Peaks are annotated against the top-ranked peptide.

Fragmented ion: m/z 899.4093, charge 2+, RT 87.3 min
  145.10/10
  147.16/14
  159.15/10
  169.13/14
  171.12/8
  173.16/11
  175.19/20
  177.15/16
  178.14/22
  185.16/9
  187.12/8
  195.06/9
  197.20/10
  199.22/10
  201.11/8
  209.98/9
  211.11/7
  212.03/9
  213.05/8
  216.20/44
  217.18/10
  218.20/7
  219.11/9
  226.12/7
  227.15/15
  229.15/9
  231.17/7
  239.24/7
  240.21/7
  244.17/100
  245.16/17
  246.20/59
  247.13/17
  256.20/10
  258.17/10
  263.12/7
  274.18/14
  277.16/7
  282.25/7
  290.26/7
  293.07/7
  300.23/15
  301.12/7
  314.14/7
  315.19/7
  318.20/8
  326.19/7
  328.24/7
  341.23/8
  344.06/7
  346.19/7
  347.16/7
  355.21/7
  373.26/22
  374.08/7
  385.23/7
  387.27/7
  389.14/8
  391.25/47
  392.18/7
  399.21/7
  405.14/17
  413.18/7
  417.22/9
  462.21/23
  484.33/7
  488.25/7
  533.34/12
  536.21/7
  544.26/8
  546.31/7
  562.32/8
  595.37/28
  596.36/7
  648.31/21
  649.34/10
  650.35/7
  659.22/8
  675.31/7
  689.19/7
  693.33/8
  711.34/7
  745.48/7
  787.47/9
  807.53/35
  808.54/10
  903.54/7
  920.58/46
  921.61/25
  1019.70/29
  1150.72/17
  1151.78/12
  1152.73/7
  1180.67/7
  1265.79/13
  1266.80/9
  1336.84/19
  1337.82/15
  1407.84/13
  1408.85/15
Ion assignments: 175.19 y1 | 246.20 y2 | 595.37 y5 | 807.53 y7 | 920.58 y8 | 1019.70 y9 | 1150.72 y10 | 1265.79 y11 | 1336.84 y12 | 1407.84 y13 | 173.16 b1 | 244.17 b2 | 391.25 b3 | 462.21 b4 | 533.34 b5 | 648.31 b6 | 229.15 y2-NH3 | 693.33 y6-NH3 | 903.54 y8-NH3 | 226.12 b2-H2O | 373.26 b3-H2O | 145.10 a1 | 216.20 a2 | 374.08 b3-H2O iso1 | 392.18 b3 iso1 | 596.36 y5 iso1 | 649.34 b6 iso1 | 808.54 y7 iso1 | 921.61 y8 iso1 | 1151.78 y10 iso1 | 1266.80 y11 iso1 | 1337.82 y12 iso1
Candidate peptides:
1. (cam)-DAFAADMVLPDSFDAR (0.85)
Modified residues: carbamidomethylation on the N-terminus; Mass error: +0.1 ppm; Bonds covered: 12 of 15; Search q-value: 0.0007

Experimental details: Proteolysis: trypsin. Precursors were fragmented using HCD. Fragment masses are of low resolution, good to about 0.5 m/z.